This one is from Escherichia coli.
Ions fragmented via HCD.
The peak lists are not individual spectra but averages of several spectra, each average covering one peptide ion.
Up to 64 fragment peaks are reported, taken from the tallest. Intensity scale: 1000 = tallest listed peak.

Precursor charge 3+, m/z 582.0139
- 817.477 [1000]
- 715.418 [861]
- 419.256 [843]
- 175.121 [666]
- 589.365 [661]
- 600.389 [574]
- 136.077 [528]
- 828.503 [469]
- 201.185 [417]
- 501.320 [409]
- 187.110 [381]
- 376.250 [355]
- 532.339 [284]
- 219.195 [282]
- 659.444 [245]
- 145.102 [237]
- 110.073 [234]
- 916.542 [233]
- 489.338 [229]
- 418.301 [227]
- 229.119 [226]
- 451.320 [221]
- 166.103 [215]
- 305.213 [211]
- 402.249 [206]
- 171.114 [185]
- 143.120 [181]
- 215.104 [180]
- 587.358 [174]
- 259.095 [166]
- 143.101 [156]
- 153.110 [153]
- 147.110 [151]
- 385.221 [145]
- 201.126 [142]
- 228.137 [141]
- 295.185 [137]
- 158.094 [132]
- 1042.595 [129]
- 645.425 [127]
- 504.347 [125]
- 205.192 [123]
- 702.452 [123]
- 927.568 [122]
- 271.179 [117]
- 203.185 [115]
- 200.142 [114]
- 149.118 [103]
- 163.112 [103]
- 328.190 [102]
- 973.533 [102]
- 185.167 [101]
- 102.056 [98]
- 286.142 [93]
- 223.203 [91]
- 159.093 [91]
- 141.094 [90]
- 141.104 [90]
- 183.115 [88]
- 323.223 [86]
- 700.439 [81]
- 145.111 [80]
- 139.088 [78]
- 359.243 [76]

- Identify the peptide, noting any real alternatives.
  [iTRAQ8plex]-NLGLDVLDVVNLR
How sure: 0.99
Competing matches: none in contention

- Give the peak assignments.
    143.120 internal LG-28
  158.094 y1-17
  171.114 internal LG
  175.121 y1
  187.110 internal DV-28
  200.142 internal NL-28
  201.126 internal LD-28
  215.104 internal DV
  228.137 internal NL
  229.119 internal LD
  271.179 y2-17
  286.142 internal GLD
  305.213 whole tag
  328.190 internal LDV
  385.221 y3-17
  402.249 y3
  419.256 b1
  501.320 y4
  504.347 a2
  532.339 b2
  589.365 b3
  600.389 y5
  702.452 b4
  715.418 y6
  817.477 b5
  828.503 y7
  916.542 b6
  927.568 y8
  1042.595 y9

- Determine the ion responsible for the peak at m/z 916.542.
  That's b6 at m/z 916.542, in other words the first 6 residues (NLGLDV), charge 1+.

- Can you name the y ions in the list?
  y1, y3, y4, y5, y6, y7, y8 and y9.

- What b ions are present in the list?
  b1, b2, b3, b4, b5 and b6.

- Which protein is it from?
  Pyridoxine 4-dehydrogenase (pdxI, P25906), residues 114 to 126.